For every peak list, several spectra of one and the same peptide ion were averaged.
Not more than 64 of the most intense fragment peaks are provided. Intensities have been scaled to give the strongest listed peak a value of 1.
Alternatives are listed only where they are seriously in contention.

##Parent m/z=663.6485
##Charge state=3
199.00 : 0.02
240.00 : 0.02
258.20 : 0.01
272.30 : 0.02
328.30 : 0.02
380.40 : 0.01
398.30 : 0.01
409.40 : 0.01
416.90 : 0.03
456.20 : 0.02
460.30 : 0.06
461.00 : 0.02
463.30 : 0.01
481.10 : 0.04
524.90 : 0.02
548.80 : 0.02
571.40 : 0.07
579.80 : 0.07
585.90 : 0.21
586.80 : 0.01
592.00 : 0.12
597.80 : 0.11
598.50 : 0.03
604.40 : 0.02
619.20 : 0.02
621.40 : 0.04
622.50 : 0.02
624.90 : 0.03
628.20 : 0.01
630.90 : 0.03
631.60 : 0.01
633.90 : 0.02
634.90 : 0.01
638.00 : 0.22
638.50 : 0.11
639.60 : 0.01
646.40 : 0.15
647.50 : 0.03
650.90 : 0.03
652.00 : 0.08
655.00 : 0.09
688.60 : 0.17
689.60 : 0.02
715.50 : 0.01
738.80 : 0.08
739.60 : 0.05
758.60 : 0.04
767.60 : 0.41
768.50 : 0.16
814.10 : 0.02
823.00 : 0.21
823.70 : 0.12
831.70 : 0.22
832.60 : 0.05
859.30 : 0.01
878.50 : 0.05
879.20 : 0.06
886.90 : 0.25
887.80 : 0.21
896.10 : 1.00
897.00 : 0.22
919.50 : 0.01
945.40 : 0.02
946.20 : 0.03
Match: VVEQGTTPEESPNPDHPR
Match confidence: 0.99
PTMs: none; Bonds covered: 9 of 17; Order not fixed by the main ion series: P8-E10, P12-N13, P14-R18
Fragment assignments:
b2 199.00
y7++ 416.90
b4 456.20
y8++ 460.30
y16+++ 597.80
y5 621.40
y5 isotope 622.50
y11++ 638.00
y12++ 688.60
y13++ 738.80
y14++ 767.60
y15++ 831.70
y16-H2O++ 886.90
y16++ 896.10

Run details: Species sampled: Rattus norvegicus. Dissociation method: CID. The fragment scans are low resolution (about ±0.5 m/z).